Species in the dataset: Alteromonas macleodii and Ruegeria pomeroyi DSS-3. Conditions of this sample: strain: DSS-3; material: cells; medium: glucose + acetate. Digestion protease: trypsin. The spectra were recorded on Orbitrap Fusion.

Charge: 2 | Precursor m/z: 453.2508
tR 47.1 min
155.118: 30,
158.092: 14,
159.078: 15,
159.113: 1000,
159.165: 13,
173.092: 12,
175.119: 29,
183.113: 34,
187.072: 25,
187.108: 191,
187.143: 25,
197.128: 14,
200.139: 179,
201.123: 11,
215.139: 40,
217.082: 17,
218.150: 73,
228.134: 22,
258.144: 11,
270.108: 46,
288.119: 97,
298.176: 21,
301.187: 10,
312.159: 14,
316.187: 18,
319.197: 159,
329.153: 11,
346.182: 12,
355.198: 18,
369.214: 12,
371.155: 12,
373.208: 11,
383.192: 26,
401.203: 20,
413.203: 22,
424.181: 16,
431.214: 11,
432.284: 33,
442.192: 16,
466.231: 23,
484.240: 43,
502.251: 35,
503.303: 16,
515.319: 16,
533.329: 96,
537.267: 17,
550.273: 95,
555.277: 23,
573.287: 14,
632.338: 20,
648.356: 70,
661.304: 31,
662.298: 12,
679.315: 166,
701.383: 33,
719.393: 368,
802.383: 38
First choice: SVADTLTAK
Confidence: confident
PTMs: none
Chemical formula: C38H68N10O15
Mass error: +0.5 ppm
Matched intensity: 76%
Cleavages seen: 6 of 8
From protein: Elongation factor Ts (tsf, Q5LRZ5)
Organism: Ruegeria pomeroyi
Assigned peaks:
mz,ion
218.150,y2
319.197,y3
432.284,y4
533.329,y5
648.356,y6
719.393,y7
187.108,b2
258.144,b3
200.139,y2-18
201.123,y2-17
301.187,y3-18
515.319,y5-18
701.383,y7-18
159.113,a2
159.078,int. AD-28
173.092,int. TA
187.072,int. AD
187.143,int. TL-28
197.128,int. TL-18
215.139,int. TL
217.082,int. DT
270.108,int. ADT-18
288.119,int. ADT
298.176,int. TLT-18
316.187,int. TLT
401.203,int. ADTL
431.214,int. DTLT